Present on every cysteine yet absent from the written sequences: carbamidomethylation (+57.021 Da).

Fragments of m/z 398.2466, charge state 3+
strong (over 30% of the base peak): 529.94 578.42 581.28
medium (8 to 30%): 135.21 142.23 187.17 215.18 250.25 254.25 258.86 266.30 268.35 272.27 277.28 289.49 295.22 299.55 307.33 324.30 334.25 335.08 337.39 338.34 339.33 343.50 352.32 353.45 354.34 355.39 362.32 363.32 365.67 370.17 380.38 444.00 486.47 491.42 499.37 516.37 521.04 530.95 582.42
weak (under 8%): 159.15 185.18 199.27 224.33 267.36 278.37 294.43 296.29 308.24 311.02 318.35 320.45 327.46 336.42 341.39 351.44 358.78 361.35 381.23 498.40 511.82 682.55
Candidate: K[Label:13C(6)]PFHVSALPGK[Label:13C(6)]
Confidence: confident, 98%
Calculated mass: 1191.7167 Da | Mass error: +1.1 ppm | Intensity explained: 41% | Cleavages seen: 5 of 10 | Source protein: Carbamoyl phosphate synthase arginine-specific small chain (CPA1, P07258) | Residues: 171-181 | Measured neutral mass: 1191.718 Da
Marked peaks: [(529.94, "y(10)++"), (578.42, "y(6)+"), (307.33, "y(3)+"), (362.32, "b(3)-NH3+"), (339.33, "y(7)++"), (516.37, "b(4)+"), (215.18, "b(2)-NH3+"), (521.04, "b(10)++ or y(10)-H2O++"), (499.37, "b(4)-NH3+"), (491.42, "y(5)+"), (444.00, "b(8)++"), (135.21, "y(1)-H2O+"), (258.86, "b(4)++ or b(7)+++"), (361.35, "b(3)-H2O+"), (498.40, "b(4)-H2O+")]

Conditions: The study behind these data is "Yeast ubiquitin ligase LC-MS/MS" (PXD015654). Organism(s): Saccharomyces cerevisiae. The sample: material: cells; medium: synthetic complete medium (SILAC light/heavy); time: early logarithmic phase. Protein digestion was performed with trypsin. The peptide ions were fragmented by CID; the mass spectrometer was LTQ Orbitrap Velos. Low-resolution MS/MS; allow 0.5 m/z on fragment masses.